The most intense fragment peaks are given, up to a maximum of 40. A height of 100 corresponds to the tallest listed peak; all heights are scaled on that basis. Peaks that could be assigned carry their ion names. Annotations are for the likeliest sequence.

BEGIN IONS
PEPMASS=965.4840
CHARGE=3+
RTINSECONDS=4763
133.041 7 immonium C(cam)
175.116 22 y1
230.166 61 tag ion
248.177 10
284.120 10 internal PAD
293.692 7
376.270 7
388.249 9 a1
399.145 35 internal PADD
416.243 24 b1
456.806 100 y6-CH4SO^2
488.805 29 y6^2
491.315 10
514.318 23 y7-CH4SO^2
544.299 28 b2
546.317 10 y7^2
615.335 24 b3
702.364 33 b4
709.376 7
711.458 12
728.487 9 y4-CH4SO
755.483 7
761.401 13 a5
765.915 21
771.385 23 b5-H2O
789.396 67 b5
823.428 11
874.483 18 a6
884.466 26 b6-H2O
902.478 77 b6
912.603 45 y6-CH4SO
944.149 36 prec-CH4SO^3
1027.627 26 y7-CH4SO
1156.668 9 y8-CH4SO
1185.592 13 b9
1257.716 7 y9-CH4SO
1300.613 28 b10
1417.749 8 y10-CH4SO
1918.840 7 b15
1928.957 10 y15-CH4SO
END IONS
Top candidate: (+229.16)-WQASSLPADDLC(+57.02)TEN(+0.98)AIM(+15.99)LK(+229.16)R [0.95]
Mods: a TMT 6/10/11-plex tag on the N-terminus, carbamidomethylation on C12, deamidation on N15, oxidation on M18 and a TMT 6/10/11-plex tag on K20
Elemental formula: C119[13C]8H206N30[15N]2O40S2
Monoisotopic mass: 2893.4720 Da
Precursor error: -14.4 ppm
Species: Mus musculus
Neutral mass: 2893.430 Da
Order taken from the database: P7-D9, L11-E14, A16-K20

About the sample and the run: Material from Mus musculus was analysed. Sample details: run type: fraction series; material: striatum; mixed conditions: vehicle + L-dopa and sitagliptin + L-dopa; fraction: fraction 01. Proteins were proteolysed with trypsin. How were the spectra acquired? On Orbitrap Exploris 240, using HCD.